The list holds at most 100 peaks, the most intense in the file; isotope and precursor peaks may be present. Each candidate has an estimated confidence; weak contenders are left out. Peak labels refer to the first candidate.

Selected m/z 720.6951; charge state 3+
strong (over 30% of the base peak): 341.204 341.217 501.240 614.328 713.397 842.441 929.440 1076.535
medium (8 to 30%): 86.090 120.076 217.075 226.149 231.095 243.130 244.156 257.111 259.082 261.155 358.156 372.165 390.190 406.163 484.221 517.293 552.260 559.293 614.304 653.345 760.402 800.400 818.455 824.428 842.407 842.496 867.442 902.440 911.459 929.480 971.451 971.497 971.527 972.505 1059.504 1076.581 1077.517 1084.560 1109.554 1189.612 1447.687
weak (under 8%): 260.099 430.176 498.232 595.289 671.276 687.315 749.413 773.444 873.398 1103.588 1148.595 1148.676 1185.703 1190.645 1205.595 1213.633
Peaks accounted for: 243.130 is internal IE, 341.217 is y3, 358.156 is internal EEV, 484.221 is y4-17, 501.240 is y4, 614.328 is y5, 653.345 is b6-18, 713.397 is y6, 800.400 is b7, 824.428 is y7-18, 842.441 is y7, 911.459 is b8-18, 929.440 is b8, 971.497 is y8, 972.505 is y16^2, 1059.504 is b9-17, 1076.535 is b9, 1084.560 is y9, 1189.612 is b10, 1213.633 is y10-18, 1447.687 is b12
Candidate peptides:
1. TDVNKIEEFLEEVLC(cam)PPK, probability 99%
PTMs: carbamidomethylation on C15
Chemical formula: C96H154N22O32S
Calculated monoisotopic mass: 2159.0820 Da
Matched intensity: 50%
Bonds covered: 10 of 17
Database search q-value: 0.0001
Precursor neutral mass: 2159.063 Da

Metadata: This one is from Homo sapiens. Experimental condition: strain: induced pluripotent stem cell line 606A1, passage 46; material: cell lysate. enzyme=trypsin. Instrument = TripleTOF 5600.